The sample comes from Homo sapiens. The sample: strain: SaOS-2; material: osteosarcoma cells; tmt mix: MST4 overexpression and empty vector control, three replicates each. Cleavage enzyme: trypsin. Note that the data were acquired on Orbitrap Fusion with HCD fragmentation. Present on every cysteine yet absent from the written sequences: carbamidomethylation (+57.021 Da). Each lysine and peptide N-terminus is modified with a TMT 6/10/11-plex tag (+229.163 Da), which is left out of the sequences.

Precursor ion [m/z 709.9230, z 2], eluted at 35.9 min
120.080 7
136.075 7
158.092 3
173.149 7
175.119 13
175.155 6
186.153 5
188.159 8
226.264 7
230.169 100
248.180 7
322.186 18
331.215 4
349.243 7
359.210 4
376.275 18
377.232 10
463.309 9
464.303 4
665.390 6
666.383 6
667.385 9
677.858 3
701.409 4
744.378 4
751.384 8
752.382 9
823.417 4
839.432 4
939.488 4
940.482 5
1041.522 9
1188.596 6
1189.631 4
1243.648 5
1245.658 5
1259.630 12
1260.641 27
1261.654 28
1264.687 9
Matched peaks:
ion	m/z
cleaved tag	230.169
y(1)	376.275
y(2)	463.309
immonium F	120.080
a(1)	331.215
b(4)	744.378
b(1)	359.210
precursor-NH3^2	701.409
Putative IDs:
1. ETFHLVSK (confidence 0.90)
Formula: C60[13C]8H109N13[15N]2O17; Theoretical neutral mass: 1417.8335 Da; Backbone bonds with an ion: 4 of 7; Residues the ladder does not order: T2-H4, L5-V6